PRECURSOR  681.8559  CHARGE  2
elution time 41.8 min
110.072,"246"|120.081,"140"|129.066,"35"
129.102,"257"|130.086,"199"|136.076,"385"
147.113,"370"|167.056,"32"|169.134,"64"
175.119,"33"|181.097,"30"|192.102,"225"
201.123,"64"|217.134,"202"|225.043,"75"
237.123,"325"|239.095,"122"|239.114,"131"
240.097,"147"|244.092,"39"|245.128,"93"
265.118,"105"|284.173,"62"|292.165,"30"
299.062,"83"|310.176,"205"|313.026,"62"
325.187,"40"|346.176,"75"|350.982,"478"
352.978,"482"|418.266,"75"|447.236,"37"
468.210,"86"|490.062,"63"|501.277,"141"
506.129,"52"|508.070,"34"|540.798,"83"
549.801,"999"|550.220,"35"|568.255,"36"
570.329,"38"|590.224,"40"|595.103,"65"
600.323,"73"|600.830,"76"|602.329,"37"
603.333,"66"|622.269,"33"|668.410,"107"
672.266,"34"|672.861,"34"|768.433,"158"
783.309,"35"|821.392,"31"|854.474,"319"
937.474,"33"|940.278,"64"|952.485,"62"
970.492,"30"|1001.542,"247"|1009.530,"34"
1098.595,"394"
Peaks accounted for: 147.113 -> y(1) +K, 418.266 -> y(4) +GTL, 668.410 -> y(6) +HL, 854.474 -> y(8) +GE, 1001.542 -> y(9) +F, 501.277 -> y(9)++, 1098.595 -> y(10) +P, 549.801 -> y(10)++, 600.323 -> y(11)++ +T, 265.118 -> b(2) +YT, 129.102 -> y(1)-H2O, 130.086 -> y(1)-NH3, 540.798 -> y(10)-H2O++, 237.123 -> a(2), 217.134 -> int(PF-CO), 245.128 -> int(PF), 346.176 -> int(TPF), 568.255 -> int(PFGEH), 110.072 -> H immonium, 120.081 -> F immonium, 136.076 -> Y immonium, 600.830 -> y(11)++ isotope
Top candidate: YTPFGEHLGTLK
Posterior probability: 0.99
Modifications: none; Elemental formula: C64H95N15O18; Calculated monoisotopic mass: 1361.6980 Da; Precursor error: -0.5 ppm; Backbone bonds with an ion: 7 of 11; Protein match: WD repeat-containing protein 35 (WDR35, Q9P2L0); Position in protein: 289-300; Taxon: Homo sapiens; Observed mass: 1361.697 Da; Order not fixed by the main ion series: G5-E6, H7-L8, G9-L11

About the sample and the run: The material is from Homo sapiens. Ions fragmented via HCD.